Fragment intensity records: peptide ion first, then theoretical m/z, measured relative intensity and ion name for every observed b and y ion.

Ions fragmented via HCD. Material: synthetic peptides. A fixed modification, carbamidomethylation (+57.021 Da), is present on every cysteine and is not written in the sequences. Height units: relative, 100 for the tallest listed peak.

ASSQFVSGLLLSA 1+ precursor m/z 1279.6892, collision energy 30
	159.076: 13.0% [b2]
	374.167: 33.0% [b4]
	521.235: 80.0% [b5]
	620.304: 65.0% [b6]
	660.393: 14.0% [y7]
	707.336: 22.0% [b7]
	764.357: 49.0% [b8]
	877.441: 100.0% [b9]
	990.525: 50.0% [b10]
	1103.609: 13.0% [b11]

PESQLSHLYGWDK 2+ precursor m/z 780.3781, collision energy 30
	147.113: 8.0% [y1]
	227.103: 19.0% [b2]
	262.140: 12.0% [y2]
	314.135: 6.0% [b3]
	442.193: 9.0% [b4]
	448.219: 2.0% [y3]
	505.241: 13.0% [y4]
	555.277: 7.0% [b5]
	642.309: 2.0% [b6]
	667.330: 20.0% [y11^2]
	668.304: 12.0% [y5]
	707.325: 5.0% [b12^2]
	731.852: 100.0% [y12^2]
	779.368: 5.0% [b7]
	781.388: 10.0% [y6]
	892.452: 8.0% [b8]
	918.447: 13.0% [y7]
	1005.479: 27.0% [y8]
	1055.516: 7.0% [b9]
	1112.537: 5.0% [b10]
	1118.563: 12.0% [y9]
	1246.621: 2.0% [y10]
	1298.616: 3.0% [b11]
	1333.654: 14.0% [y11]
	1462.696: 7.0% [y12]

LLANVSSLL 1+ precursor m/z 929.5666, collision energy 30
	227.175: 83.0% [b2]
	298.213: 36.0% [b3]
	412.255: 100.0% [b4]
	511.324: 100.0% [b5]
	598.356: 21.0% [b6]
	685.388: 41.0% [b7]
	798.472: 22.0% [b8]

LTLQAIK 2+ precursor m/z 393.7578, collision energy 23
	147.113: 8.0% [y1]
	215.139: 34.0% [b2]
	260.197: 3.0% [y2]
	286.692: 5.0% [y5^2]
	331.234: 7.0% [y3]
	337.216: 3.0% [y6^2]
	459.293: 13.0% [y4]
	527.319: 4.0% [b5]
	572.377: 100.0% [y5]
	640.403: 1.0% [b6]
	673.424: 72.0% [y6]

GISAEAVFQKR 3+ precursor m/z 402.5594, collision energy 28
	171.113: 22.0% [b2]
	175.119: 12.0% [y1]
	258.145: 3.0% [b3]
	289.674: 6.0% [y4^2]
	303.214: 6.0% [y2]
	339.208: 7.0% [y5^2]
	374.727: 18.0% [y6^2]
	431.272: 13.0% [y3]
	439.248: 31.0% [y7^2]
	458.225: 4.0% [b5]
	474.767: 23.0% [y8^2]
	518.283: 100.0% [y9^2]
	578.341: 60.0% [y4]
	677.409: 32.0% [y5]
	748.446: 35.0% [y6]
	877.489: 22.0% [y7]

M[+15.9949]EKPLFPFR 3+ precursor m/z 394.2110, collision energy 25
	175.119: 7.0% [y1]
	210.124: 25.0% [y3^2]
	277.085: 2.0% [b2]
	283.658: 3.0% [y4^2]
	322.187: 8.0% [y2]
	381.696: 1.0% [b6^2]
	405.180: 2.0% [b3]
	419.240: 100.0% [y3]
	566.309: 8.0% [y4]
	615.317: 18.0% [b5]
	762.385: 3.0% [b6]
	776.445: 2.0% [y6]

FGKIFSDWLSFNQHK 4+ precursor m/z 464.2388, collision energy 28
	147.113: 25.0% [y1]
	205.097: 6.0% [b2]
	263.640: 3.0% [y4^2]
	284.172: 16.0% [y2]
	297.176: 4.0% [b5^2]
	333.192: 9.0% [b3]
	337.174: 16.0% [y5^2]
	340.692: 3.0% [b6^2]
	353.851: 3.0% [y8^3]
	380.690: 58.0% [y6^2]
	398.205: 15.0% [b7^2]
	412.230: 7.0% [y3]
	437.233: 62.0% [y7^2]
	446.276: 18.0% [b4]
	491.245: 10.0% [b8^2]
	526.273: 42.0% [y4]
	530.272: 36.0% [y8^2]
	550.619: 3.0% [y13^3]
	569.626: 46.0% [y14^3]
	587.786: 23.0% [y9^2]
	591.303: 5.0% [b10^2]
	593.345: 10.0% [b5]
	631.302: 32.0% [y10^2]
	673.342: 38.0% [y5]
	680.377: 5.0% [b6]
	704.836: 22.0% [y11^2]
	760.374: 100.0% [y6]
	761.378: 65.0% [y12^2]
	795.404: 28.0% [b7]
	873.458: 21.0% [y7]
	981.483: 9.0% [b8]

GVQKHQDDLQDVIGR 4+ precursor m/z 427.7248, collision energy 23
	157.097: 3.0% [b2]
	173.116: 4.0% [y3^2]
	175.119: 4.0% [y1]
	222.650: 1.0% [y4^2]
	232.140: 24.0% [y2]
	285.156: 2.0% [b3]
	345.224: 88.0% [y3]
	383.860: 3.0% [b10^3]
	422.202: 2.0% [b11^3]
	444.293: 9.0% [y4]
	454.715: 12.0% [b8^2]
	455.225: 5.0% [b12^3]
	511.257: 24.0% [b9^2]
	559.320: 17.0% [y5]
	575.286: 13.0% [b10^2]
	632.799: 100.0% [b11^2]
	682.334: 7.0% [b12^2]

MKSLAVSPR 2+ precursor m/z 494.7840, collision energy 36
	175.119: 4.0% [y1]
	260.143: 11.0% [b2]
	347.175: 5.0% [b3]
	359.204: 7.0% [y3]
	429.264: 5.0% [y8^2]
	458.272: 12.0% [y4]
	529.309: 27.0% [y5]
	642.393: 23.0% [y6]
	729.425: 100.0% [y7]
	857.520: 8.0% [y8]